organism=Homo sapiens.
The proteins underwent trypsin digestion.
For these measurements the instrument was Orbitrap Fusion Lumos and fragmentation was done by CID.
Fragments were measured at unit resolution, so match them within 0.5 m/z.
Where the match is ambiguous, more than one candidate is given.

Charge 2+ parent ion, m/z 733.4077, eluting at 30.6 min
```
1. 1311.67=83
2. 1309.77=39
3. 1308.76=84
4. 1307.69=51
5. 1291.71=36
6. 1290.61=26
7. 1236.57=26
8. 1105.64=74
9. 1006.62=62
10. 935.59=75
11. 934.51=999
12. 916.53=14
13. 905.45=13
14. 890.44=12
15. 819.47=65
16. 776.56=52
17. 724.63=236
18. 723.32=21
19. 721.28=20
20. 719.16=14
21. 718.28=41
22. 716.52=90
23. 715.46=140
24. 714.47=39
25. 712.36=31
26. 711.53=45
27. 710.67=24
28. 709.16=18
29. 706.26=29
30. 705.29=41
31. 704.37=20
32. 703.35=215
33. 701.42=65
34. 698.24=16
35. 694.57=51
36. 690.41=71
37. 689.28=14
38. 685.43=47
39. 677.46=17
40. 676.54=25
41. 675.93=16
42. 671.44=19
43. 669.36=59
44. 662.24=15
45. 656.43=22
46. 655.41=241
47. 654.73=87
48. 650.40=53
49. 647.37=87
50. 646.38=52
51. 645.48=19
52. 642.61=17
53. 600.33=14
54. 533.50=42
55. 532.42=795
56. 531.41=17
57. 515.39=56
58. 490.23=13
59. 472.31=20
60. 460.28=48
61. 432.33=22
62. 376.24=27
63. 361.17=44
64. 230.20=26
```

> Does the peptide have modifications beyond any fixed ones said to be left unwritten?
Yes; a TMT 6/10/11-plex tag on the N-terminus, oxidation on M1 and a TMT 6/10/11-plex tag on K7.

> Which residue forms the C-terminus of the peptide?
R, that is, arginine.

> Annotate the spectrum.
y2: 532.42
y3: 647.37
y4: 776.56
b4: 690.41
b5: 819.47
b6: 934.51
b7: 1291.71
y2-NH3: 515.39
b2-H2O: 472.31
p-H2O 2+: 724.63
b6 isotope: 935.59

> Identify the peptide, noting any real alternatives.
#1 (+229.16)-M(+15.99)LAEEDK(+229.16)R [0.99]

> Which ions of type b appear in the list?
b4, b5, b6 and b7.

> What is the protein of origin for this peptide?
Golgin subfamily A member 4 (GOLGA4, Q13439), residues 1162 to 1169.